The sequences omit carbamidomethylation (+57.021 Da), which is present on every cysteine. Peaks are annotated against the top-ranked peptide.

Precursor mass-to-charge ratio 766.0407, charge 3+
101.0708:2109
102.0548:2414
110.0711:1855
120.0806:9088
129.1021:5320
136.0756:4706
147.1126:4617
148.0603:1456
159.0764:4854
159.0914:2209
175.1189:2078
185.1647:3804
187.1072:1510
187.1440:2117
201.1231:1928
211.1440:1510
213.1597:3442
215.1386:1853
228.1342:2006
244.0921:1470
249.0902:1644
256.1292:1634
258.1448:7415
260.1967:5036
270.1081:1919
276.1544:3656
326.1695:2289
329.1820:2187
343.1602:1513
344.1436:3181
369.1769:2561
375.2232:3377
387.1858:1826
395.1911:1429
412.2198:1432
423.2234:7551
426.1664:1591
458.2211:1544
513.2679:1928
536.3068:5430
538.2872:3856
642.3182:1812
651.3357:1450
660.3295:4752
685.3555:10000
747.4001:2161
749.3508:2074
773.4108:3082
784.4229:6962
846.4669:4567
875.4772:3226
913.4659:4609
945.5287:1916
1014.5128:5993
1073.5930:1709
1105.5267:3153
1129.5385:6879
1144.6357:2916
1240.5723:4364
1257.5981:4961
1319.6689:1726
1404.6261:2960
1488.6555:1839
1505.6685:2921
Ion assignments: 147.1126 y1; 260.1967 y2; 375.2232 y3; 538.2872 y4; 685.3555 y5; 784.4229 y6; 913.4659 y7; 1014.5128 y8; 1129.5385 y9; 1257.5981 y10; 1404.6261 y11; 1505.6685 y12; 159.0764 b2; 258.1448 b3; 329.1820 b4; 129.1021 y1-H2O; 1240.5723 y10-NH3; 1488.6555 y12-NH3; 412.2198 b5-H2O; 513.2679 b6-H2O; 660.3295 b7-H2O; 773.4108 b8-H2O; 187.1440 internal-LT-CO; 215.1386 internal-LT; 228.1342 internal-GVA; 244.0921 internal-QD; 249.0902 internal-TM(ox); 426.1664 internal-FYD; 101.0708 Imm-Q; 102.0548 Imm-E; 120.0806 Imm-F; 136.0756 Imm-Y
Peptide: TGVATTFLTM(ox)QDTEVFYDLK (confidence 99%)
Chemical formula: C103H158N22O35S
Error: +1.0 ppm
Intensity explained: 61%
Bonds covered: 15 of 19
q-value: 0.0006
Order not shown by the fragments: T1-G2, T5-L8

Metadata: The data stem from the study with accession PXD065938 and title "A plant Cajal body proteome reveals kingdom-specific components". The biological source of the sample is Nicotiana benthamiana. The sample: material: leaf nuclear fractions and isolated Cajal bodies; extract: fluorescence-activated sorted nuclei and particles, crosslink reversed; method: label-free, Orbitrap Exploris 480, top20 HCD; pooled peak list. The protein sample was treated with trypsin for digestion. Processing: isotope clusters collapsed and converted to charge 1; other peaks left as measured.